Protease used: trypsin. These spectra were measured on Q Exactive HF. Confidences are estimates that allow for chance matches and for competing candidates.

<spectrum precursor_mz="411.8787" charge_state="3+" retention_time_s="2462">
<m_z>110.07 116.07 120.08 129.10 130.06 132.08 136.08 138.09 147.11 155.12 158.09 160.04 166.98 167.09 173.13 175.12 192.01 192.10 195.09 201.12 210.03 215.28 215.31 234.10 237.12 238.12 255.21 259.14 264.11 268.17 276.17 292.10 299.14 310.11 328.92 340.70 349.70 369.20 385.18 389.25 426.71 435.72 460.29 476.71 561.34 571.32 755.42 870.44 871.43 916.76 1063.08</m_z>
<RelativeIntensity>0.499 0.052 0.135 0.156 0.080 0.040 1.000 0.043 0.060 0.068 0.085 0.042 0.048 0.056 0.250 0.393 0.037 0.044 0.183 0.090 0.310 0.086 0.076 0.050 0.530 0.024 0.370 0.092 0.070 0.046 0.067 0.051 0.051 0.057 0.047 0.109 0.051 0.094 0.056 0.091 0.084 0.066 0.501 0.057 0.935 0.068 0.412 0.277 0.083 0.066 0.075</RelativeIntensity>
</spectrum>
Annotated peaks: H immonium 110.07, Y immonium 136.08, y(1)-NH3+ 158.09, internal GH-CO 167.09, a(2)+ 173.13, y(1)+ 175.12, internal GH 195.09, b(2)+ 201.12, y(2)-NH3+ 259.14, y(2)+ 276.17, internal DGH 310.11, y(6)-H2O++ 340.70, y(6)++ 349.70, y(7)-H2O++ 369.20, y(3)+ 389.25, y(8)-H2O++ 426.71, y(8)++ 435.72, y(4)+ 460.29, y(5)+ 561.34, y(7)+ 755.42, y(8)+ 870.44
Sequence: VTYDGHTALTR
Match confidence: 99%
PTMs: none; Formula: C53H84N16O18; Calculated mass: 1232.6149 Da; Cleavages seen: 9 of 10; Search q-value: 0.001; Observed mass: 1232.614 Da; Order not shown by the fragments: V1-T2